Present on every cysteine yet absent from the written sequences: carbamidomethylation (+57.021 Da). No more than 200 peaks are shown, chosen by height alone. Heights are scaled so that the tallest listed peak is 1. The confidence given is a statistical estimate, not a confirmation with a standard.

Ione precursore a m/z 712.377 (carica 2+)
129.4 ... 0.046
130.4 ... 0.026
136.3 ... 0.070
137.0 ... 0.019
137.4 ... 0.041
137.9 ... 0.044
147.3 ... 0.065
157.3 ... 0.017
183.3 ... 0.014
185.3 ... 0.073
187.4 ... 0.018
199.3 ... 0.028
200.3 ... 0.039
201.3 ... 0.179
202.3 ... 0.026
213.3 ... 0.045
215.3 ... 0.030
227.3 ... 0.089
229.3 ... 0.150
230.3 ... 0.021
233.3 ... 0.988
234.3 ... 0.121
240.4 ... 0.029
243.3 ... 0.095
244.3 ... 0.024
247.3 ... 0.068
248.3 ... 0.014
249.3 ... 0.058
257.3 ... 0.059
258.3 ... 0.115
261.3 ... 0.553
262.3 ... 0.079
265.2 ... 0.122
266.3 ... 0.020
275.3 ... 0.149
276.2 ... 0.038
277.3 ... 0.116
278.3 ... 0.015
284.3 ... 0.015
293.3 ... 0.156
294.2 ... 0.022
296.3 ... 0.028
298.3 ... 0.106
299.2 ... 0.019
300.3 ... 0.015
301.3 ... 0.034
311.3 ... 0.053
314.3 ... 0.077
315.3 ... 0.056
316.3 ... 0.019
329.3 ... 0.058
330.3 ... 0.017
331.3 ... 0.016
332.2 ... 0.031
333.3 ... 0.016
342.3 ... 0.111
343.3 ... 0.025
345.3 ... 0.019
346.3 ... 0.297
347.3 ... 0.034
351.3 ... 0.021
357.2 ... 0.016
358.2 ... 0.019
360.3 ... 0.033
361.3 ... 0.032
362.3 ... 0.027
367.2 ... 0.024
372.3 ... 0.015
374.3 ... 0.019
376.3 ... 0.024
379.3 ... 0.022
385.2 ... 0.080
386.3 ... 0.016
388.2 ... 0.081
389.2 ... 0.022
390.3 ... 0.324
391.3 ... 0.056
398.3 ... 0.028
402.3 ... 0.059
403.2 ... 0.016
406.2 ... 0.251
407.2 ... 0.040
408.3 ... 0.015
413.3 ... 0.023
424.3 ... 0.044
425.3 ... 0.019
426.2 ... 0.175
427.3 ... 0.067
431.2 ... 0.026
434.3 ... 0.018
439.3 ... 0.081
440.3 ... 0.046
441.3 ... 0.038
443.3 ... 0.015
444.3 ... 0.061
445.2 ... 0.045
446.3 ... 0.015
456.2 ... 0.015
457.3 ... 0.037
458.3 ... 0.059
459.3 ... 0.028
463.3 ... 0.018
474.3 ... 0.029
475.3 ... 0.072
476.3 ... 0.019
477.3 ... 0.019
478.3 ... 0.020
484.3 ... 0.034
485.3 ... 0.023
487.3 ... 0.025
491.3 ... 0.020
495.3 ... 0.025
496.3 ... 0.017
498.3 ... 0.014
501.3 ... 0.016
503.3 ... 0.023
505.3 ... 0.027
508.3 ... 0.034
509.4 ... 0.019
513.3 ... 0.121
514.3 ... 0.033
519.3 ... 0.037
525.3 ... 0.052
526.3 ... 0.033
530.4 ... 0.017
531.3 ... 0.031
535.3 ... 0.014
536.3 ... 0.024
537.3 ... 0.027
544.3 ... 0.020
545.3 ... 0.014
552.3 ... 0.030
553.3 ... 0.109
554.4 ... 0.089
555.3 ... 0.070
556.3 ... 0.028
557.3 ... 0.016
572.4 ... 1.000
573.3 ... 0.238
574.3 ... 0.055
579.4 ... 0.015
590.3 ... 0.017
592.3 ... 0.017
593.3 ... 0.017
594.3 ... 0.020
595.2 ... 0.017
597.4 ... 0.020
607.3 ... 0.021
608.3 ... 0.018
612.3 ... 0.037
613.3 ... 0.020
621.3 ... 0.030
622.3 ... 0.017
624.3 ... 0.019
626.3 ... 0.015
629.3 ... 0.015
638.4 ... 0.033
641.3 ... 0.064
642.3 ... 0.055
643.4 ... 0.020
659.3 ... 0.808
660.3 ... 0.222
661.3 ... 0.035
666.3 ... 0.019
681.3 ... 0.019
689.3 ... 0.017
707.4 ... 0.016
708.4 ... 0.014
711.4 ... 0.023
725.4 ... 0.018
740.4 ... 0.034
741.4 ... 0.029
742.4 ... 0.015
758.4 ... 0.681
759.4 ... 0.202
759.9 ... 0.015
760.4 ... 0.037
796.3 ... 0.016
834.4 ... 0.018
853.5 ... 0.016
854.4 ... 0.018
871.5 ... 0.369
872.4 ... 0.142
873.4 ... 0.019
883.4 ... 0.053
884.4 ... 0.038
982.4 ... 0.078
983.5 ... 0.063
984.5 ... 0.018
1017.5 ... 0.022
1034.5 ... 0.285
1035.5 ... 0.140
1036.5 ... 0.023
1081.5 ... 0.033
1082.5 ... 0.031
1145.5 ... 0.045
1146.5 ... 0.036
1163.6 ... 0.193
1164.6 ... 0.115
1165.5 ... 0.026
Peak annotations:
ion	m/z
y2 +QK	275.3
y3 +A	346.3
y4 +E	475.3
y5 +P	572.4
y6 +S	659.3
y7 +V	758.4
y8 +L	871.5
y9 +Y	1034.5
y10 +E	1163.6
b2 +FL	261.3
b3 +E	390.3
b4 +Y	553.3
y4-H2O	457.3
y6-H2O	641.3
y7-H2O	740.4
y9-NH3	1017.5
b2-H2O	243.3
a2	233.3
a4	525.3
a5	638.4
b3 13C	391.3
y4 13C	476.3
y5 13C	573.3
y6 13C	660.3
y7 13C	759.4
y8 13C	872.4
y9 13C	1035.5
y10 13C	1164.6
Top candidate: FLEYLVSPEAQK [0.99]
PTMs: none
Chemical formula: C67H102N14O20
Cleavages seen: 9 of 11
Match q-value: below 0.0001
Protein match: Extracellular solute-binding protein, family 1 (Tery_3377, Q10Z45)

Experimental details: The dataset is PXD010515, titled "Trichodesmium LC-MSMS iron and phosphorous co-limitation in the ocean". This sample is of Trichodesmium erythraeum IMS101 origin. Conditions of this sample: strain: IMS101. Enzyme used for proteolysis: trypsin. The spectra were recorded on Orbitrap Fusion. Expect fragment mass errors of up to 0.5 m/z.